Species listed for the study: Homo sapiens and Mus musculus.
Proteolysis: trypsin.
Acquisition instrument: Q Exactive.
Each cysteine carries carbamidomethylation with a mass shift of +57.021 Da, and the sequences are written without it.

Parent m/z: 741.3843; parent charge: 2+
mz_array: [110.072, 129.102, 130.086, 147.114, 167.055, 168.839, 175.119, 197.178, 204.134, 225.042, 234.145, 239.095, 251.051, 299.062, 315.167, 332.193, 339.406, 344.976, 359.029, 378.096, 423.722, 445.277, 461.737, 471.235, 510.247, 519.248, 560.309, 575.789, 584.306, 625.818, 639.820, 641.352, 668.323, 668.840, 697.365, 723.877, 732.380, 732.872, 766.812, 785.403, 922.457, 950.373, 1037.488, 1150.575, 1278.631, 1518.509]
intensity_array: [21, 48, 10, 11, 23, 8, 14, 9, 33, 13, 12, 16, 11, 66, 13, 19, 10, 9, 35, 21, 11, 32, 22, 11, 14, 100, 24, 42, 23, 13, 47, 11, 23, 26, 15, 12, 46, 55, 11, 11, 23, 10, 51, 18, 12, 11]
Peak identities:
- 519.25: b9^2
- 732.87: precursor-NH3^2
- 1037.49: b9
- 129.10: y1-H2O
- 639.82: b11^2
- 732.38: precursor-H2O^2
- 575.79: b10^2
- 204.13: y2
- 445.28: y4
- 560.31: y5
- 922.46: b8
- 668.32: b12^2
- 461.74: b8^2
- 110.07: Imm-H
- 332.19: y3
- 1150.58: b10
- 697.37: y6
- 510.25: b9-H2O^2
- 315.17: y3-NH3
- 1278.63: b11
- 785.40: b7
- 641.35: b5
- 147.11: y1
- 130.09: y1-NH3
Leading candidate: LRNWASGHDLQGK
Assignment confidence: 0.98
Chemical formula: C64H100N22O19 | Precursor error: +0.4 ppm | Share of listed intensity explained: 65% | Protein: NADH dehydrogenase [ubiquinone] 1 alpha subcomplex subunit 7 (NDUFA7, O95182) | Organism: Homo sapiens | Stretches of unproven order: L1-A5, S6-G7